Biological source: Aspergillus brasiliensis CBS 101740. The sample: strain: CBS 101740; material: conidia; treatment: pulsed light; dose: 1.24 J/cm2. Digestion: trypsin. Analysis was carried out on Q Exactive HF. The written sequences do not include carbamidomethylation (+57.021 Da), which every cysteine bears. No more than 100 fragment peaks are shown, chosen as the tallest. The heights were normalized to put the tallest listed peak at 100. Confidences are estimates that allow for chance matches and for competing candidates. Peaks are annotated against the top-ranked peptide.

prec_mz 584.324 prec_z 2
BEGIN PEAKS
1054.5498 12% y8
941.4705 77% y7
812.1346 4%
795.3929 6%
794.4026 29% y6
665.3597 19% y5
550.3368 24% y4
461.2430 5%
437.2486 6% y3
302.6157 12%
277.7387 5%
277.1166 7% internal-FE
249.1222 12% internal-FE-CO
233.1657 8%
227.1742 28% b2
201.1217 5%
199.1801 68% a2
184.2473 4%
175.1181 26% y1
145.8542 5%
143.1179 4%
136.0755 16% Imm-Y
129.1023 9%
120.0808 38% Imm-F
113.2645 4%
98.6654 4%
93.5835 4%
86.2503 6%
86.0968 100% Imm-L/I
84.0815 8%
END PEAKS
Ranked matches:
  ILFEDIYVR, probability 99%
PTMs: none
Chemical formula: C56H86N12O15
Theoretical neutral mass: 1166.6336 Da
Intensity explained: 83%
From protein: Pyruvate dehydrogenase E1 component subunit alpha (ASPBRDRAFT_54744, A0A1L9UMV6)
Location: 378-386
Measured neutral mass: 1166.633 Da
Stretches of unproven order: Y7-V8